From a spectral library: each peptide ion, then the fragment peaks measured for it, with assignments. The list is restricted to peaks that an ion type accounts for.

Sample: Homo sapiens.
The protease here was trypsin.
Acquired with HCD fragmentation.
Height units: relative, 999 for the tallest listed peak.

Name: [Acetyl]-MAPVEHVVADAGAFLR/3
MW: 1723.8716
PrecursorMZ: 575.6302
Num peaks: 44
110.072 174 immonium H
120.081 115 immonium F
141.102 68 int(AP-CO)
146.063 495 a1
159.076 79 int(AD-CO)
169.097 83 int(AP)
169.134 174 int(PV-CO)
174.058 834 b1
175.119 262 y1
187.072 101 int(AD)
197.128 115 int(PV)
209.140 102 int(HV-CO)
237.135 147 int(HV)
245.095 161 b2
249.098 96 int(EH-H2O)
267.109 218 int(EH)
271.176 76 y2-NH3
288.203 114 y2
326.171 137 int(PVE)
348.165 69 int(VEH-H2O)
366.177 252 int(VEH)
418.244 55 y3-NH3
463.230 531 int(PVEH)
465.246 122 int(VEHV)
506.311 240 y4
562.299 464 int(PVEHV)
563.330 999 y5
578.316 154 y11^2+
634.366 904 y6
642.838 53 y12^2+
643.344 64 y12^2+ isotope
661.365 168 int(PVEHVV)
707.315 118 b6
740.898 326 y14^2+
741.400 349 y14^2+ isotope
749.392 491 y7
776.416 166 y15^2+
806.387 133 b7
820.430 827 y8
905.449 68 b8
919.497 796 y9
1018.566 309 y10
1091.515 65 b10
1155.624 128 y11
Certainty: near certain, 99%

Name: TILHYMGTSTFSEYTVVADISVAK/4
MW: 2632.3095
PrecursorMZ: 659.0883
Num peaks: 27
120.082 325 immonium F
129.103 48 y1-H2O
136.076 669 immonium Y
147.114 54 y1
187.145 201 a2
215.140 167 b2
217.083 96 int(SE)
218.151 135 y2
247.108 50 int(YT-H2O)
265.120 95 int(YT)
317.220 93 y3
404.253 160 y4
465.281 87 b4
517.341 176 y5
628.351 104 b5
632.364 440 y6
703.404 900 y7
759.392 150 b6
802.471 999 y8
816.407 119 b7
857.897 87 b15-H2O^2+
899.448 121 b8-H2O
901.537 273 y9
917.469 142 b8
1002.586 148 y10
1087.519 120 b10-H2O
1234.612 72 b11-H2O
Certainty: near certain, 99%